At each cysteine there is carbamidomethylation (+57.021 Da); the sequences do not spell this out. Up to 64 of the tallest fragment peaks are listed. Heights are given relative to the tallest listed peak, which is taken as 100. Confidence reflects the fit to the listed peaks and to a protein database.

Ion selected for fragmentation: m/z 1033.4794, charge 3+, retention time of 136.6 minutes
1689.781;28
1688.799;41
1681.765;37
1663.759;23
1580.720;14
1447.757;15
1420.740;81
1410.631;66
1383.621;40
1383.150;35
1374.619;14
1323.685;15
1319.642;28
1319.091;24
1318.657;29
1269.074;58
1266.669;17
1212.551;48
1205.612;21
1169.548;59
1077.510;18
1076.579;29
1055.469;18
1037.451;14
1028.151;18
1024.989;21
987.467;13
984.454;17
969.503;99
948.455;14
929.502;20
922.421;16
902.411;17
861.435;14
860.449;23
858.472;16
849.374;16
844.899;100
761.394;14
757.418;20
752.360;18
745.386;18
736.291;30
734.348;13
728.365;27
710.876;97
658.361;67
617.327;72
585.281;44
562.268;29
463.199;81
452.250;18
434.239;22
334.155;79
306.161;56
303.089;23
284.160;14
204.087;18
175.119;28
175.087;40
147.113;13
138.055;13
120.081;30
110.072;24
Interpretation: FWEVISD[Dehydrated]EHGIDPTGTYHGDSDLQLER - outside chance, 25%; or FWEVISDE[Dehydrated]HGIDPTGTYHGDSDLQLER - outside chance, 5%; or FWEVIS[Dehydrated]DEHGIDPTGTYHGDSDLQLER - outside chance, 5%
The site of the modification is ambiguous.
Observed mass: 3097.416 Da
Identified fragments under the best match: immonium H 110.072; immonium F 120.081; y1 175.119; a2 306.161; b2 334.155; b3 463.199; b4 562.268; y10^2+ 585.281; y15^2+ 844.899; y7 860.449; y16^2+ 902.411; y26^3+ 984.454; y18^2+ 987.467; y10 1169.548; y22^2+ 1212.551; y23^2+ 1269.074; y25-NH3^2+ 1374.619; y25^2+ 1383.150; b12 1410.631; y15 1688.799

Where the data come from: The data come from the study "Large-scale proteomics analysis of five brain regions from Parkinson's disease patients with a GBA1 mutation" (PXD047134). The sample was taken from Homo sapiens. Experimental condition: material: brain tissue; clinical group: idiopathic Parkinson's disease. Proteolytic enzyme: trypsin. Instrument used: Q Exactive HF. Fragmentation used: HCD.